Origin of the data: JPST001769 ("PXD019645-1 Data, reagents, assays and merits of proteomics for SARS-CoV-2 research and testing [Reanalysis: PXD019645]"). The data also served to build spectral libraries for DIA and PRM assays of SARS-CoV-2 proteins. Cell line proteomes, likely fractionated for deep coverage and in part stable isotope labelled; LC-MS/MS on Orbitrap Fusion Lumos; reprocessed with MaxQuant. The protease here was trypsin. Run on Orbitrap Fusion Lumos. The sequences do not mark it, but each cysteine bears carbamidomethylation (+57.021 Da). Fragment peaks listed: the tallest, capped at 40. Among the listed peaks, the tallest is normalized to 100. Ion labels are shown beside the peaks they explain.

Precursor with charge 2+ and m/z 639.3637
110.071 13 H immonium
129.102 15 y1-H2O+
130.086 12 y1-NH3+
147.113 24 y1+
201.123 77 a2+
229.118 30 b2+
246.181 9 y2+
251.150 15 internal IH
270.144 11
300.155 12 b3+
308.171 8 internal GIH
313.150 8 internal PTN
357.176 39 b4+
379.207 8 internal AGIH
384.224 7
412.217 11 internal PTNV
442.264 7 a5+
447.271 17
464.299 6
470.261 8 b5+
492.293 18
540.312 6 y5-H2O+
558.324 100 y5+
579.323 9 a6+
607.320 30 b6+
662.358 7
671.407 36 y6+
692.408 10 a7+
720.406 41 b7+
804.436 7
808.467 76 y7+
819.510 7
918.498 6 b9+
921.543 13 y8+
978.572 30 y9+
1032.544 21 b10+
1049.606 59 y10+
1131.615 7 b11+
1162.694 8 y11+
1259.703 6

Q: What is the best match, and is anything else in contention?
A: DIAGIHLPTNVK
P(correct): 0.99